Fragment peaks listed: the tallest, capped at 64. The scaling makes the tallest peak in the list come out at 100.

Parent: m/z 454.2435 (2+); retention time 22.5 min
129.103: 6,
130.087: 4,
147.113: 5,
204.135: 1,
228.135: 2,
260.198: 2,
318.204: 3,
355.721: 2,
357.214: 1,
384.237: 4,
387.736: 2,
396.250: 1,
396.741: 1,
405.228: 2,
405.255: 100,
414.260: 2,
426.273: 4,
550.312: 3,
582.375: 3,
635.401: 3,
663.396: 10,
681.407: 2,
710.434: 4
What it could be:
1. VQRPS[Phospho]LK (confidence 99%)
Formula: C36H67N12O13P
Precursor error: +4.0 ppm
Matched intensity: 89%
Cleavages seen: 4 of 6
Measured neutral mass: 906.472 Da
Order not shown by the fragments: V1-Q2, P4-S5
Peak annotations: 129.103 y1-H2O | 130.087 y1-NH3 | 147.113 y1 | 228.135 b2 | 260.198 y2 | 355.721 y6-H3PO4++ | 384.237 b3 | 405.255 p-H3PO4++ | 426.273 y4-H3PO4 | 550.312 b5-H3PO4 | 582.375 y5-H3PO4 | 663.396 b6-H3PO4 | 710.434 y6-H3PO4

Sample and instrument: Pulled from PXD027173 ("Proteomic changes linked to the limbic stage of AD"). organism=Homo sapiens. Proteins were subjected to digestion with trypsin. Mass spectrometer Q Exactive HF, fragmentation HCD.